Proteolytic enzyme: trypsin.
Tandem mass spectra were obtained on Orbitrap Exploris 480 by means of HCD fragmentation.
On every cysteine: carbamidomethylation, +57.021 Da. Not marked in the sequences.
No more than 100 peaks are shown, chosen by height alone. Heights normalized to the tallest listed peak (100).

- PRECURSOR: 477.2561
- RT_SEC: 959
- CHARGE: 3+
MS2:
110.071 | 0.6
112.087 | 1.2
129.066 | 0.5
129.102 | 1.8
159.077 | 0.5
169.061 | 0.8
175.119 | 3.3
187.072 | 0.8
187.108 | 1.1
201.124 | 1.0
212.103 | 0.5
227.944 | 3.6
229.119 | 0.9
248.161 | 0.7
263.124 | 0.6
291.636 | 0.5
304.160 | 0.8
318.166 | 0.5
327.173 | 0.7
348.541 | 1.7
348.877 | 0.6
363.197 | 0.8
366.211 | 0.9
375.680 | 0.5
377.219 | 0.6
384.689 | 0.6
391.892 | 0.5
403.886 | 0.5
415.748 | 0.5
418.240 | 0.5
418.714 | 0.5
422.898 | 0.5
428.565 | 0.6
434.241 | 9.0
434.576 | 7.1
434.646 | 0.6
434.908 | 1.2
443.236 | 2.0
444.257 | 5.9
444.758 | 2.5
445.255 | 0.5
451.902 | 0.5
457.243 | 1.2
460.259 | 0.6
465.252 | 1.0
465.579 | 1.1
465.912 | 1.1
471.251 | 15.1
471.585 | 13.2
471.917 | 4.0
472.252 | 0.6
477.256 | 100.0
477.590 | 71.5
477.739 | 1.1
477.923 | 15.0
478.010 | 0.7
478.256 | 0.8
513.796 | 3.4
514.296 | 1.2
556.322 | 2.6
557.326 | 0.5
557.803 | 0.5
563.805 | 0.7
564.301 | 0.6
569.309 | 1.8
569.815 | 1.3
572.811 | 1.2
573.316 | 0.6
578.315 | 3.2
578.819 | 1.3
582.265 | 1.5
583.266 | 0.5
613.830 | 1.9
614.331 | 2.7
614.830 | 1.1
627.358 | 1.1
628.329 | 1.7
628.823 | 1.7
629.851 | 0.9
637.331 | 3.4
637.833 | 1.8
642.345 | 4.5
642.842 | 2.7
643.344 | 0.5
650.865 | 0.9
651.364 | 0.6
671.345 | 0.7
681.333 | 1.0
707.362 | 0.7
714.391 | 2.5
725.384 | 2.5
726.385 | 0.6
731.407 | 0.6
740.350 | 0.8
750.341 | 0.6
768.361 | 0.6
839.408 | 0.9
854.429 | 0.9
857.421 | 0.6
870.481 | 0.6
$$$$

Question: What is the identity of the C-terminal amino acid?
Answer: Arginine, R.

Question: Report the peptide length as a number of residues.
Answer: 13 residues.

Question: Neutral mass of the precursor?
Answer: 1428.746 Da, i.e. (m/z − 1.00728) × 3.

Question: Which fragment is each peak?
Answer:
- 175.119: y1
- 304.160: y2
- 460.259: y3
- 731.407: y6
- 366.211: y6^2
- 415.748: y7^2
- 444.257: y8^2
- 650.865: y12^2
- 434.241: y12^3
- 187.072: b2
- 857.421: b9
- 563.805: b11^2
- 628.329: b12^2
- 443.236: y3-17
- 556.322: y4-17
- 627.358: y5-17
- 714.391: y6-17
- 870.481: y8-17
- 513.796: y9-17^2
- 578.315: y10-17^2
- 613.830: y11-17^2
- 642.345: y12-17^2
- 169.061: b2-18
- 263.124: b5-18^2
- 582.265: b6-18
- 291.636: b6-18^2
- 681.333: b7-18
- 768.361: b8-18
- 384.689: b8-18^2
- 839.408: b9-18
- 159.077: a2
- 471.251: precursor-18^3
- 477.256: precursor^3
- 129.066: internal GA
- 187.108: internal VS
- 112.087: imm R-17
- 434.576: y12^3+i
- 434.908: y12^3+2i
- 444.758: y8^2+i
- 471.585: precursor-18^3+i
- 471.917: precursor-18^3+2i
- 472.252: precursor-18^3+3i
- 477.590: precursor^3+i
- 477.923: precursor^3+2i
- 478.256: precursor^3+3i
- 514.296: y9-17^2+i
- 557.326: y4-17+i
- 564.301: b11^2+i
- 578.819: y10-17^2+i
- 583.266: b6-18+i
- 614.331: y11-17^2+i
- 614.830: y11-17^2+2i
- 642.842: y12-17^2+i
- 643.344: y12-17^2+2i
- 651.364: y12^2+i

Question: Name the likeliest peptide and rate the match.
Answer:
* EGAERGVSAIRER (near certain, 99%)